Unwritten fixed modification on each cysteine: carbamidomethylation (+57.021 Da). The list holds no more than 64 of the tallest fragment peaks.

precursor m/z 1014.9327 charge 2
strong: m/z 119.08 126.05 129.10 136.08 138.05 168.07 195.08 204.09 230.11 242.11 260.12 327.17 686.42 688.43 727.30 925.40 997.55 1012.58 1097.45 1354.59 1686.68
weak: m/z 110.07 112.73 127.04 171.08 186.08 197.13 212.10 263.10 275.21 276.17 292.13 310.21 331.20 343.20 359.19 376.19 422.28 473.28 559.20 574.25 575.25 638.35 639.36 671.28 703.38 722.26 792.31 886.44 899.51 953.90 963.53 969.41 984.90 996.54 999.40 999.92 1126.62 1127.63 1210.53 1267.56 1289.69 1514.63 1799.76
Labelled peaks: 110.07 (imm. H) | 136.08 (imm. Y) | 212.10 (b2-H2O) | 230.11 (b2) | 343.20 (b3) | 727.30 (y6) | 925.40 (y8) | 1097.45 (y10) | 1210.53 (y11) | 1267.56 (y12) | 1354.59 (y13) | 1514.63 (y14) | 1686.68 (y16) | 1799.76 (y17)
Candidate: TQLGDCSGIGDPTHYGYST
Posterior probability: 0.99
Chemical formula: C85H125N23O33S
Monoisotopic mass: 2027.8531 Da
Explained intensity: 30%
Cleavages seen: 9 of 18
Protein: Sodium/potassium-transporting ATPase subunit beta-2 (ATP1B2, Q28030)
Species: Bos taurus
Residues the ladder does not order: T1-Q2, G4-D5, G10-D11, P12-T13, H14-T19

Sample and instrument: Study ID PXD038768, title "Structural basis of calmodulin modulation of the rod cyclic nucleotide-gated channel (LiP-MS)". The sample is from Bos taurus. The proteins were cleaved with trypsin. MS2 spectra: HCD, acquired on Orbitrap Exploris 480.